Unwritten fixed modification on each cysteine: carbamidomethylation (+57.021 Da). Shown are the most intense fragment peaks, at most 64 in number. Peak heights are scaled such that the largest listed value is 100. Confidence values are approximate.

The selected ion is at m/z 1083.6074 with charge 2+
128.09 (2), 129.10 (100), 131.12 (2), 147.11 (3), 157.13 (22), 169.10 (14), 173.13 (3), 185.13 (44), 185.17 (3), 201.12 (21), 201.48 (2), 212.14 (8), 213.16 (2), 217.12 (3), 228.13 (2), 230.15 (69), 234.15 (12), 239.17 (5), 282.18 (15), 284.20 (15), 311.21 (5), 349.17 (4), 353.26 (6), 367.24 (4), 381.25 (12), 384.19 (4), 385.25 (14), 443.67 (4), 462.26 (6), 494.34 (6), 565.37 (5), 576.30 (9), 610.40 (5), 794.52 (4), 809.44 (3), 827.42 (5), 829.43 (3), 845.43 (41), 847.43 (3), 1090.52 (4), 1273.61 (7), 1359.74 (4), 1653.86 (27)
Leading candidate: ALVTKPALVLADEPTANLDSK
Probability: 99%
Formula: C96H164N24O32
Calculated monoisotopic mass: 2165.1943 Da
Precursor error: +2.7 ppm
Cleavages seen: 13 of 20
Source protein: ABC transporter domain-containing protein (HMPREF9195_02079, A0AA87NKK6)
Protein positions: 178-198
Residues the ladder does not order: A1-L2, A7-L8, L10-E13, P14-A16
Assignments:
y1-H2O	129.10
y1	147.11
a2	157.13
int(PA)	169.10
int(VT-CO)	173.13
b2	185.13
int(LV-CO)	185.17
int(VT)	201.12
int(TK-H2O)	212.14
int(LV)	213.16
y2-NH3	217.12
int(NL)	228.13
int(TK)	230.15
y2	234.15
int(PAL)	282.18
b3	284.20
y3	349.17
b4-H2O	367.24
int(PALV)	381.25
int(PTAN)	384.19
b4	385.25
y4	462.26
int(PALVL)	494.34
int(PALVLA)	565.37
y5	576.30
b6	610.40
b8	794.52
y16²⁺	827.42
y8	845.43
y12	1273.61
y16	1653.86

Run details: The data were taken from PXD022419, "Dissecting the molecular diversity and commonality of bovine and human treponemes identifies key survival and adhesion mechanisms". The sample: material: cell pellet. Proteins were digested with trypsin. Acquisition was done on Q Exactive.